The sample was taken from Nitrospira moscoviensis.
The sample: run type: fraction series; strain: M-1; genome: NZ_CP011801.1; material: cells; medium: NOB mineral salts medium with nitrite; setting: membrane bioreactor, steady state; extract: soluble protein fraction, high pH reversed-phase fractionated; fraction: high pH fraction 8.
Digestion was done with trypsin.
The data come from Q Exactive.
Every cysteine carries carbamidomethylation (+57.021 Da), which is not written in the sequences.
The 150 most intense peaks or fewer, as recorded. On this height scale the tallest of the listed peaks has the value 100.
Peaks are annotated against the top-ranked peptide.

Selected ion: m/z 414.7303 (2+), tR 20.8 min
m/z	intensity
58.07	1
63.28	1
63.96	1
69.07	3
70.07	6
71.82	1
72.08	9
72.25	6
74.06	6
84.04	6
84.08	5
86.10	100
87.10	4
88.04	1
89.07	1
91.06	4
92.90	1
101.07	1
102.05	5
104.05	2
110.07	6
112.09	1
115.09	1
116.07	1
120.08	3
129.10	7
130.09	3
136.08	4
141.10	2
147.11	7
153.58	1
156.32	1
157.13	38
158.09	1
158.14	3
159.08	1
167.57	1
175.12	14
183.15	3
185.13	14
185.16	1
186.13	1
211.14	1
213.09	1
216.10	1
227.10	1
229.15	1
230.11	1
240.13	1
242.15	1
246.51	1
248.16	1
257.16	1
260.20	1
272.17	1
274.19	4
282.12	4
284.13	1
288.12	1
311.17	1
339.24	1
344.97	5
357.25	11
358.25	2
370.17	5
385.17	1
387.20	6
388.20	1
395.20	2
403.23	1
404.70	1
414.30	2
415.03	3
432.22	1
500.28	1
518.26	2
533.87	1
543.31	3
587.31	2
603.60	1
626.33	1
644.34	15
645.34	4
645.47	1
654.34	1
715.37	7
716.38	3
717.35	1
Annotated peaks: 70.07 is immonium P | 86.10 is immonium L/I | 87.10 is immonium L/I isotope | 88.04 is immonium D | 112.09 is immonium R-NH3 | 157.13 is a2 | 158.09 is y1-NH3 | 158.14 is a2 isotope | 175.12 is y1 | 183.15 is internal IP-CO | 185.13 is b2 | 186.13 is b2 isotope | 211.14 is internal IP | 213.09 is internal PD | 216.10 is internal AGS | 242.15 is b3 | 311.17 is b4-H2O | 370.17 is y3-NH3 | 387.20 is y3 | 388.20 is y3 isotope | 500.28 is y4 | 587.31 is y5 | 626.33 is y6-H2O | 644.34 is y6 | 645.34 is y6 isotope | 715.37 is y7 | 716.38 is y7 isotope
Best hit: IAGSIPDR [near certain]
Modified residues: none
Monoisotopic mass: 827.4501 Da
Error: -4.9 ppm
Explained intensity: 61%
Backbone bonds with an ion: 6 of 7
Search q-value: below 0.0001
Precursor neutral mass: 827.446 Da
Residues the ladder does not order: P6-D7